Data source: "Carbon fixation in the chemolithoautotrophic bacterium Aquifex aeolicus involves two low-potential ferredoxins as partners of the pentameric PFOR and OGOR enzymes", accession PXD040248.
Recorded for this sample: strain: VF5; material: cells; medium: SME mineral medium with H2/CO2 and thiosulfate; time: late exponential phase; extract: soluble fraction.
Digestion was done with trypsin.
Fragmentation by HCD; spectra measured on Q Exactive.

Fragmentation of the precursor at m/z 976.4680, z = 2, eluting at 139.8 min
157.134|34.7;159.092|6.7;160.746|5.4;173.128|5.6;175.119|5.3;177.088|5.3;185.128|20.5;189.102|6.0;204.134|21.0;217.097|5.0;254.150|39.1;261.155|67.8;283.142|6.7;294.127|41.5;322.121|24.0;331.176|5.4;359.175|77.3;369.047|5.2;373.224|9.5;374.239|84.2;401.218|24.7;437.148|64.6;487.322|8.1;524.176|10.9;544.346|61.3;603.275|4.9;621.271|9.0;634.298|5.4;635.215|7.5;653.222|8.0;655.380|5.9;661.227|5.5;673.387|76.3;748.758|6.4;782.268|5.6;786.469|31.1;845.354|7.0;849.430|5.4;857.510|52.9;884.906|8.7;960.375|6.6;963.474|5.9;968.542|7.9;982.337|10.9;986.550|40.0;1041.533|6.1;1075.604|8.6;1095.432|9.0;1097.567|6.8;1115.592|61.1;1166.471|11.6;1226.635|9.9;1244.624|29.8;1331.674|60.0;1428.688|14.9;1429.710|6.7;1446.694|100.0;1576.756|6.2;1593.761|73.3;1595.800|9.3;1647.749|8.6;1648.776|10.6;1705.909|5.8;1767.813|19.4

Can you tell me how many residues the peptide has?
Residue count: 18.

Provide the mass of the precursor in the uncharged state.
The value is 1950.921 Da, the product of (m/z − 1.00728) and 2.

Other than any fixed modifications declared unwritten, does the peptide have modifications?
Yes, the peptide has propionamide on C3.

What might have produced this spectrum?
1) AIC(pam)FDSEEEAIEGILGGK (0.90)

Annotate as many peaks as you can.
[(157.13, "a2"), (185.13, "b2"), (204.13, "y2"), (261.16, "y3"), (294.13, "internal C(pam)F-CO"), (322.12, "internal C(pam)F"), (331.18, "a3"), (359.18, "b3"), (374.24, "y4"), (437.15, "internal C(pam)FD"), (487.32, "y5"), (544.35, "y6"), (621.27, "b5"), (655.38, "y7-H2O"), (673.39, "y7"), (786.47, "y8"), (857.51, "y9"), (968.54, "y10-H2O"), (986.55, "y10"), (1095.43, "b9"), (1115.59, "y11"), (1166.47, "b10"), (1226.64, "y12-H2O"), (1244.62, "y12"), (1331.67, "y13"), (1428.69, "y14-H2O"), (1446.69, "y14"), (1593.76, "y15"), (1767.81, "y16")]

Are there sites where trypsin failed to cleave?
Missed sites: 0.

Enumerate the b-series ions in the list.
b2, b3, b5, b9 and b10.

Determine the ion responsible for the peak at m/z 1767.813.
m/z 1767.813 corresponds to y16, i.e. the last 16 residues (CFDSEEEAIEGILGGK), charge 1+.

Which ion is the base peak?
The ion y14 accounts for m/z 1446.694: the last 14 residues (DSEEEAIEGILGGK), charge 1+.